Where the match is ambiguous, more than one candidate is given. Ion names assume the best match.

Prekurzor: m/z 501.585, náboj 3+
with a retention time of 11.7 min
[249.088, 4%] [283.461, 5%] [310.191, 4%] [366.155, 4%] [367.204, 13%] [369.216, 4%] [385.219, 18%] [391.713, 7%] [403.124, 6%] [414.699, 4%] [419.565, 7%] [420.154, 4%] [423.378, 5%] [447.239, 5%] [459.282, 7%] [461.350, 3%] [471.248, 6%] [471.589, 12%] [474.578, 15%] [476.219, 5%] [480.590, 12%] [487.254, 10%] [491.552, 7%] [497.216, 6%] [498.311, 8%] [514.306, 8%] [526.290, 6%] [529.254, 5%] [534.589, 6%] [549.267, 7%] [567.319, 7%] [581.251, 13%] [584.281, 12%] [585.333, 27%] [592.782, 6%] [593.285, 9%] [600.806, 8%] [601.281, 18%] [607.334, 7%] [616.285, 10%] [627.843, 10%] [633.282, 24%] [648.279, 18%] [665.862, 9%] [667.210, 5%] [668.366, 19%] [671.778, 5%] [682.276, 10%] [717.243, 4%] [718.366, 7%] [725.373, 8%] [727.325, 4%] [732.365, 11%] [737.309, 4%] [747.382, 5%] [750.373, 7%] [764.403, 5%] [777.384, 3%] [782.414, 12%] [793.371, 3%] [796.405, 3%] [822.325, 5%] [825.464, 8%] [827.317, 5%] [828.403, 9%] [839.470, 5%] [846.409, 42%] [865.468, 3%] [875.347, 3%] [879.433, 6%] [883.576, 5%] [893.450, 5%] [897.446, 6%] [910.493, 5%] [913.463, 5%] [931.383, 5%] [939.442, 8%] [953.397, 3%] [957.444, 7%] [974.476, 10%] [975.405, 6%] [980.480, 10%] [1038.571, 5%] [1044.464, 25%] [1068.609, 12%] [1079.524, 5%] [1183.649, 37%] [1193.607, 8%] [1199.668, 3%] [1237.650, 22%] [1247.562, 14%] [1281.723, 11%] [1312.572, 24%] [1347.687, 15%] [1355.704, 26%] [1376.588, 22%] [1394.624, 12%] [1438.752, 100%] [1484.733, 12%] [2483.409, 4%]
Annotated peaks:
* 459.282 = y3 +QRR
* 1068.609 = y9
* 1183.649 = y10 +D
* 627.843 = y11^2 +A
* 1355.704 = y12 +T
* 249.088 = b2 +M(ox)T
* 648.279 = b6
* 1044.464 = b10
* 725.373 = y6-NH3
* 526.290 = y9-NH3^2
* 1237.650 = y11-NH3
* 584.281 = b6-CH4SO
* 980.480 = b10-CH4SO
Plausible peptides:
- M(ox)TADGRLPADQRR | 0.99
Modified residues: oxidation on M1
Molecular formula: C59H103N23O21S
Share of listed intensity explained: 19%
Source protein: Mitochondrial 2-oxoglutarate/malate carrier protein (SLC25A11, Q02978)
Residues: 147-159
Measured neutral mass: 1501.733 Da

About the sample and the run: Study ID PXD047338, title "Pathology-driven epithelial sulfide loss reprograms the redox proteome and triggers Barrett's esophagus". The sample is from Homo sapiens. Sample details: material: esophageal biopsy. Protease: trypsin. Acquisition was done on timsTOF Pro 2.